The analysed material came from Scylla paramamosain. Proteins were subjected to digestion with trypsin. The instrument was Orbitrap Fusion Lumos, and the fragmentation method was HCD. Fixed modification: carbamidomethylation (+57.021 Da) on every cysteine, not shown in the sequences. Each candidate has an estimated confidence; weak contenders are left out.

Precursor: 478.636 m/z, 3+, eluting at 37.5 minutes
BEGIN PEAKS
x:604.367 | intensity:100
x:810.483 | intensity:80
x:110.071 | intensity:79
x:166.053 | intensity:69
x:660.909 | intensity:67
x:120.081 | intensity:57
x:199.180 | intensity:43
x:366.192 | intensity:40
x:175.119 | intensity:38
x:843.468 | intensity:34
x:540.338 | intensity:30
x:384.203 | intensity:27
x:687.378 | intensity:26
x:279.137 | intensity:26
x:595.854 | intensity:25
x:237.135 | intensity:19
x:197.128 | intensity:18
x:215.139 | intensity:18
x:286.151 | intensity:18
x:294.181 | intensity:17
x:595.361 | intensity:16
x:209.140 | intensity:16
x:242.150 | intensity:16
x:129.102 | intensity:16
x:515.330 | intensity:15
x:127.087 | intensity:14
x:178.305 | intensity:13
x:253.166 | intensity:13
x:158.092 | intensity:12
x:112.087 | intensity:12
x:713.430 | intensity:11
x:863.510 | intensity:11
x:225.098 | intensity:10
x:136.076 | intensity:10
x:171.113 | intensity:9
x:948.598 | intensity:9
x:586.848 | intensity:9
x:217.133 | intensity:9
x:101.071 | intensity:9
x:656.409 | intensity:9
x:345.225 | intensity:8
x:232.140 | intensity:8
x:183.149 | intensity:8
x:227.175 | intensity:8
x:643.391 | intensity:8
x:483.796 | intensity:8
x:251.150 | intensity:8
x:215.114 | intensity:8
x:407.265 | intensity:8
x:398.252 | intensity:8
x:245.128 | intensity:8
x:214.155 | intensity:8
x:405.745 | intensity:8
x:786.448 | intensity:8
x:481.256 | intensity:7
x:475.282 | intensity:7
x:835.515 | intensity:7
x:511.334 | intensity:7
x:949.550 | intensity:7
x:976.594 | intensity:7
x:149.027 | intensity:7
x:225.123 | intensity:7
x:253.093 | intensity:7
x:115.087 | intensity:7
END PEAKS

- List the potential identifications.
  ILQLRPGPTLLGR
Reliability: high, 99%

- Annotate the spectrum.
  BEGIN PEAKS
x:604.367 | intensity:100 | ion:y11 2+
x:810.483 | intensity:80 | ion:y8
x:110.071 | intensity:79 | ion:none
x:166.053 | intensity:69 | ion:none
x:660.909 | intensity:67 | ion:y12 2+
x:120.081 | intensity:57 | ion:none
x:199.180 | intensity:43 | ion:a2
x:366.192 | intensity:40 | ion:none
x:175.119 | intensity:38 | ion:y1
x:843.468 | intensity:34 | ion:none
x:540.338 | intensity:30 | ion:y10 2+
x:384.203 | intensity:27 | ion:none
x:687.378 | intensity:26 | ion:none
x:279.137 | intensity:26 | ion:none
x:595.854 | intensity:25 | ion:y11-NH3 2+
x:237.135 | intensity:19 | ion:none
x:197.128 | intensity:18 | ion:internal TL-H2O
x:215.139 | intensity:18 | ion:internal TL
x:286.151 | intensity:18 | ion:none
x:294.181 | intensity:17 | ion:none
x:595.361 | intensity:16 | ion:y11-H2O 2+
x:209.140 | intensity:16 | ion:none
x:242.150 | intensity:16 | ion:internal LQ
x:129.102 | intensity:16 | ion:none
x:515.330 | intensity:15 | ion:none
x:127.087 | intensity:14 | ion:none
x:178.305 | intensity:13 | ion:none
x:253.166 | intensity:13 | ion:none
x:158.092 | intensity:12 | ion:y1-NH3
x:112.087 | intensity:12 | ion:imm. R-NH3
x:713.430 | intensity:11 | ion:y7
x:863.510 | intensity:11 | ion:none
x:225.098 | intensity:10 | ion:none
x:136.076 | intensity:10 | ion:none
x:171.113 | intensity:9 | ion:internal LG
x:948.598 | intensity:9 | ion:a9
x:586.848 | intensity:9 | ion:none
x:217.133 | intensity:9 | ion:none
x:101.071 | intensity:9 | ion:imm. Q
x:656.409 | intensity:9 | ion:y6
x:345.225 | intensity:8 | ion:y3
x:232.140 | intensity:8 | ion:y2
x:183.149 | intensity:8 | ion:none
x:227.175 | intensity:8 | ion:b2
x:643.391 | intensity:8 | ion:none
x:483.796 | intensity:8 | ion:y9 2+
x:251.150 | intensity:8 | ion:none
x:215.114 | intensity:8 | ion:y2-NH3
x:407.265 | intensity:8 | ion:none
x:398.252 | intensity:8 | ion:internal QLR
x:245.128 | intensity:8 | ion:none
x:214.155 | intensity:8 | ion:internal LQ-CO
x:405.745 | intensity:8 | ion:y8 2+
x:786.448 | intensity:8 | ion:none
x:481.256 | intensity:7 | ion:none
x:475.282 | intensity:7 | ion:y9-NH3 2+
x:835.515 | intensity:7 | ion:none
x:511.334 | intensity:7 | ion:internal LQLR
x:949.550 | intensity:7 | ion:y9-NH3
x:976.594 | intensity:7 | ion:b9
x:149.027 | intensity:7 | ion:none
x:225.123 | intensity:7 | ion:none
x:253.093 | intensity:7 | ion:none
x:115.087 | intensity:7 | ion:none
END PEAKS

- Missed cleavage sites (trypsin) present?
  It has none.

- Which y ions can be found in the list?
  y1, y2, y3, y6, y7, y8, y9, y10, y11 and y12.